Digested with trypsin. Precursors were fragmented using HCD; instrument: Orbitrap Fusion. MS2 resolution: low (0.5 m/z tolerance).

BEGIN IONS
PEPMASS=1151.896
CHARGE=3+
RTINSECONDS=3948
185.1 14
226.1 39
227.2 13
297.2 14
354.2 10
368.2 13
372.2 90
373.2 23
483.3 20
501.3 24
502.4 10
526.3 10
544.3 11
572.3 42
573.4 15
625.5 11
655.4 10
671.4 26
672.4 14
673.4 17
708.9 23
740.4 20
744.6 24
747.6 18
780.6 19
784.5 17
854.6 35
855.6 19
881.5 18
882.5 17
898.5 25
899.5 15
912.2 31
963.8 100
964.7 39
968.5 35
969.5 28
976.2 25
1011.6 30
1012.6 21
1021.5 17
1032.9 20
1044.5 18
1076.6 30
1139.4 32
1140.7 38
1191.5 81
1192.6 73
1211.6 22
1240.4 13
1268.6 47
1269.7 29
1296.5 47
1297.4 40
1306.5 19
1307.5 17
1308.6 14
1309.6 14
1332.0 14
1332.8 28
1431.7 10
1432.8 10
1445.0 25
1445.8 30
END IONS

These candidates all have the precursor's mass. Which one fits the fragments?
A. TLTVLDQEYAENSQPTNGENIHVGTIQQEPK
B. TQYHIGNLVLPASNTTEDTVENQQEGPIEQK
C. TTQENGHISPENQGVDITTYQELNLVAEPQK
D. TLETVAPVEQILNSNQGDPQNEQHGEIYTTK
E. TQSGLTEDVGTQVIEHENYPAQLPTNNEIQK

The answer is TTQENGHISPENQGVDITTYQELNLVAEPQK, option C.

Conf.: very strong, 99%
Peak assignments: [(185.1, "b2-H2O"), (354.2, "y3-H2O"), (372.2, "y3"), (373.2, "y3 iso1"), (483.3, "y4-H2O"), (501.3, "y4"), (502.4, "y4 iso1"), (572.3, "y5"), (573.4, "y5 iso1"), (671.4, "y6"), (672.4, "y6 iso1"), (740.4, "a7"), (747.6, "b14^2"), (784.5, "y7"), (854.6, "b16^2"), (881.5, "b8 or y8-NH3"), (898.5, "y8"), (899.5, "y8 iso1"), (968.5, "b9"), (1011.6, "y9"), (1012.6, "y9 iso1"), (1140.7, "y10"), (1268.6, "y11"), (1269.7, "y11 iso1"), (1431.7, "y12"), (1432.8, "y12 iso1")]